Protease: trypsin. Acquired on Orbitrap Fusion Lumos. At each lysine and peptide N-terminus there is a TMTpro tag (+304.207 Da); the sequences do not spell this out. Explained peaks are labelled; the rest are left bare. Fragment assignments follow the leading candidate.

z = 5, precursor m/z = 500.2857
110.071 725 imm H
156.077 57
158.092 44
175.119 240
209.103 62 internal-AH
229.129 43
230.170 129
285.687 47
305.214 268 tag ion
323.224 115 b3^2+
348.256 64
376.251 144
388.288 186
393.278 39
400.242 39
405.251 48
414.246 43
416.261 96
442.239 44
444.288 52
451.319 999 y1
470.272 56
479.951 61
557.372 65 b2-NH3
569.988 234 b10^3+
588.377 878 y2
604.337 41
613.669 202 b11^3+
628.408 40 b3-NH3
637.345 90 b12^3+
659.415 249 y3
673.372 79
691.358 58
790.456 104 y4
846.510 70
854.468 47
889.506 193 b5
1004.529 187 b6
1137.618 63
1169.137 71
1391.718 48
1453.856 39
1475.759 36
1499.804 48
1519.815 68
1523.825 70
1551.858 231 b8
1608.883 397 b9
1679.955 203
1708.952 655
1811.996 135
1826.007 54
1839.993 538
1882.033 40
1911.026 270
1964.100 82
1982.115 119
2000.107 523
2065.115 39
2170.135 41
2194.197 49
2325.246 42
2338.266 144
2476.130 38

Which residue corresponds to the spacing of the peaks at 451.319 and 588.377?
The difference is 137.058, which corresponds to histidine (H), residue mass 137.059.

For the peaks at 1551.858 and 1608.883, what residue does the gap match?
The observed gap, 57.025, agrees with the residue mass of glycine (G), 57.021.

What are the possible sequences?
- RLAEDDKDGVMAHK: 99%

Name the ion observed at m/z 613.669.
That's b11^3+ at m/z 613.669, in other words the first 11 residues (RLAEDDKDGVM), charge 3+.

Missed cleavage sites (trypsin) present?
Cleavage was missed after R1 and K7, for a total of 2.